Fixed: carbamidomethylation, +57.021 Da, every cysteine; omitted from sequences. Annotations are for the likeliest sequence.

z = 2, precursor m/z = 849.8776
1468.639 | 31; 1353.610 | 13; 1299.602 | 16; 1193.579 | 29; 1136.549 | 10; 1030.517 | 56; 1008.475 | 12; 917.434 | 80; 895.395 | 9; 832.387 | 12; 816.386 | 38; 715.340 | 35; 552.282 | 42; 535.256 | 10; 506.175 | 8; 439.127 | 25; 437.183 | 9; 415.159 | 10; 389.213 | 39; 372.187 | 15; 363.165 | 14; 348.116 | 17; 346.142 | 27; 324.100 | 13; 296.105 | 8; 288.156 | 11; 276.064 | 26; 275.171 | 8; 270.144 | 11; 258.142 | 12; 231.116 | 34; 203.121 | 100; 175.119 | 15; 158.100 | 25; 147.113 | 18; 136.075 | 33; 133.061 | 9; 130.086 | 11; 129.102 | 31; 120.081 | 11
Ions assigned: 129.102 y1-H2O, 130.086 y1-NH3, 136.075 immonium Y, 147.113 y1, 203.121 a2, 231.116 b2, 258.142 y2-NH3, 275.171 y2, 276.064 internal DC, 296.105 internal CY-CO, 324.100 internal CY, 346.142 b3, 372.187 y3-NH3, 389.213 y3, 437.183 internal CYL, 439.127 internal DCY, 506.175 b4, 535.256 y4-NH3, 552.282 y4, 715.340 y5, 816.386 y6, 917.434 y7, 1030.517 y8, 1193.579 y9, 1353.610 y10, 1468.639 y11
Ranked matches:
1) MVDCYLTTYYNQK (confidence 0.99)
Modified residues: only the fixed ones | Precursor error: -1.3 ppm | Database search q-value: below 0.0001

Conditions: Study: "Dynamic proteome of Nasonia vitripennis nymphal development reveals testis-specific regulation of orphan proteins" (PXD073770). Source organism: Nasonia vitripennis. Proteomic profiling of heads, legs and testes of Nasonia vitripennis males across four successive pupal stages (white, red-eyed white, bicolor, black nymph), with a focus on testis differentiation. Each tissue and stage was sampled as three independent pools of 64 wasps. The proteins had been digested by trypsin. Spectrometer: Q Exactive HF.